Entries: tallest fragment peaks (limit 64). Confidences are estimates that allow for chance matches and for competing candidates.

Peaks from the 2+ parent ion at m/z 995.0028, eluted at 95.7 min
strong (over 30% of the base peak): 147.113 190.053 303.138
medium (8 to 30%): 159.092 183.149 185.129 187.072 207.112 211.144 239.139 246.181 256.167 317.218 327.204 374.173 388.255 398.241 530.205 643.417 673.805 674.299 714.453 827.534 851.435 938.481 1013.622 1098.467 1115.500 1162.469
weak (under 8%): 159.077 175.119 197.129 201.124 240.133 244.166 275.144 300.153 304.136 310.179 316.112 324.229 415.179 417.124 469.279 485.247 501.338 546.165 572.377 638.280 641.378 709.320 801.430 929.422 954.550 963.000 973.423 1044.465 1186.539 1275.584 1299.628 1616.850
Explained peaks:
m/z 147.11: y1
m/z 159.08: internal-AD-CO
m/z 159.09: immonium W
m/z 185.13: internal-IA
m/z 187.07: internal-AD
m/z 190.05: b1
m/z 239.14: b2-CH4SO
m/z 246.18: y2
m/z 256.17: internal-LAA
m/z 275.14: a2
m/z 300.15: internal-IAD
m/z 303.14: b2
m/z 317.22: y3
m/z 327.20: internal-LAAA
m/z 374.17: b3
m/z 388.26: y4
m/z 417.12: internal-ADDD
m/z 501.34: y5
m/z 572.38: y6
m/z 638.28: b10 2+
m/z 643.42: y7
m/z 673.81: b11 2+
m/z 709.32: b12 2+
m/z 714.45: y8
m/z 827.53: y9
m/z 963.00: precursor-CH4SO 2+
m/z 1013.62: y10
m/z 1098.47: b9-CH4SO
m/z 1162.47: b9
Putative peptide: (+42.01)-M(+15.99)IADDDEKWLAAAIAAVK
Estimated probability: 99%
Alternatives: none
PTMs: acetylation on the N-terminus and oxidation on M1
Formula: C88H141N21O29S
Calculated monoisotopic mass: 1987.9925 Da
Precursor mass error: -0.7 ppm
Matched intensity: 68%
Residues the ladder does not order: D4-K8

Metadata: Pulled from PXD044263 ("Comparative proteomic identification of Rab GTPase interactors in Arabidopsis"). Species sampled: Arabidopsis thaliana. Conditions of this sample: strain: Col-0; material: roots; treatment: naphthyl acetic acid; dose: 5 µM; time: 3 days after treatment (17 days growth); medium: 0.3x Murashige and Skoog, 1% sucrose, liquid; extract: anti-GFP co-immunoprecipitation of crosslinked microsomes. The sample was digested using trypsin. Spectrometer: Q Exactive.